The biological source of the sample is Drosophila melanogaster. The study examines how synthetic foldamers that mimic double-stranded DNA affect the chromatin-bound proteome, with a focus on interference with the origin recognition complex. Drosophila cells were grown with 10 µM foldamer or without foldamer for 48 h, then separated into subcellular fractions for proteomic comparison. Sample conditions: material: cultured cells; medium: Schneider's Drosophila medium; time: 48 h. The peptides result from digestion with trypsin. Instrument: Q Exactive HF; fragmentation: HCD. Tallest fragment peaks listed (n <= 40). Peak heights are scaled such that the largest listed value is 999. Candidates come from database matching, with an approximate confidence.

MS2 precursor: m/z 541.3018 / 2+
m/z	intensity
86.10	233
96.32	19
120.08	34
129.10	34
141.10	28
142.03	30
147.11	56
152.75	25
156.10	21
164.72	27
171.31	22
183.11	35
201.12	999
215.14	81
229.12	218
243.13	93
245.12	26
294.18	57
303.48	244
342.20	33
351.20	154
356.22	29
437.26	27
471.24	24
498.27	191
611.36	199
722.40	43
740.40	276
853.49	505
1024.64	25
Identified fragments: {"147.11": "y1", "294.18": "y2", "351.20": "y3", "498.27": "y4", "611.36": "y5", "740.40": "y6", "853.49": "y7", "229.12": "b2", "342.20": "b3", "471.24": "b4", "129.10": "y1-H2O", "722.40": "y6-H2O", "201.12": "a2", "215.14": "int(LE-CO)", "243.13": "int(LE)", "356.22": "int(ILE)", "86.10": "immonium L/I", "120.08": "immonium F"}
Likeliest peptide: DILEIFGFK
Match probability: 99%
Modifications: none
Elemental formula: C53H80N10O14
Calculated monoisotopic mass: 1080.5855 Da
Error: +3.2 ppm
Explained intensity: 86%
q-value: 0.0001
Residues the ladder does not order: D1-I2